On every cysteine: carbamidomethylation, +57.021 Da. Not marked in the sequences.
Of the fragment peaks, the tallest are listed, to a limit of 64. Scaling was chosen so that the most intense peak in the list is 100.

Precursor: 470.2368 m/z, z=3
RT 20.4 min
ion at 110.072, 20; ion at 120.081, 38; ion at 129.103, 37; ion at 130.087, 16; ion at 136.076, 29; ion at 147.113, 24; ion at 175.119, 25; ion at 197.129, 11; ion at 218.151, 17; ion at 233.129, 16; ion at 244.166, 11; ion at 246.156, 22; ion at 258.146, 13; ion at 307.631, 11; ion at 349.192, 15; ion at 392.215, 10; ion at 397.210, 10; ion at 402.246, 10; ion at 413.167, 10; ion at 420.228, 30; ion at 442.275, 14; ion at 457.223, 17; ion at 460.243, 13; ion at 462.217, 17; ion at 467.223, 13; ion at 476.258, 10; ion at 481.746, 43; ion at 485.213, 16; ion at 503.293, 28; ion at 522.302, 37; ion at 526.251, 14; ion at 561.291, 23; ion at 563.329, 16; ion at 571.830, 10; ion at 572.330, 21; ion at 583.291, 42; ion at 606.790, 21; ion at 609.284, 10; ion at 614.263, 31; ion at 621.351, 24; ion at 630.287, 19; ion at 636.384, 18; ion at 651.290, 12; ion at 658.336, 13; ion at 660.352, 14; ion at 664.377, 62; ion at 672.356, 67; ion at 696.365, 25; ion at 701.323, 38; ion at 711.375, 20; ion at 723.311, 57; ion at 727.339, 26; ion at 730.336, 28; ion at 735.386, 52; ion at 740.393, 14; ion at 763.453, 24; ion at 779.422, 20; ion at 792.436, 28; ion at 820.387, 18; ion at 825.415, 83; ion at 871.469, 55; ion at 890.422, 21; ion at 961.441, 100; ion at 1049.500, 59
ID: VPYSHELYAMAK
ID confidence: high, 99%
Molecular formula: C65H97N15O18S; Calculated mass: 1407.6857 Da; Mass error: +2.1 ppm; Protein match: Uncharacterized protein (PPAR00522_LOCUS350, A0A7S0UMB8); Position in protein: 5-16
Explained peaks: 825.415 is y7+ | 1049.500 is y9+ | 481.746 is y8++ | 583.291 is y5+ | 129.103 is y1-H2O+ | 420.228 is y4+ | 136.076 is Y immonium | 727.339 is internal PYSHEL | 696.365 is y6+ | 147.113 is y1+ | 606.790 is y10++ | 110.072 is H immonium | 218.151 is y2+ | 130.087 is y1-NH3+ | 485.213 is internal PYSH | 349.192 is y3+ | 467.223 is internal SHEL | 197.129 is b2+

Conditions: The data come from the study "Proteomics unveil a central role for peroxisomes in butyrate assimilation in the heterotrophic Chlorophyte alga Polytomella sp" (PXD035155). The sample derives from Polytomella sp. SAG 198.80. Sample details: strain: SAG 198.80; material: cells; medium: HAP medium with acetate (1 gC/L); time: exponential growth phase. The proteins were cleaved with trypsin. The peptides were measured on Q Exactive HF.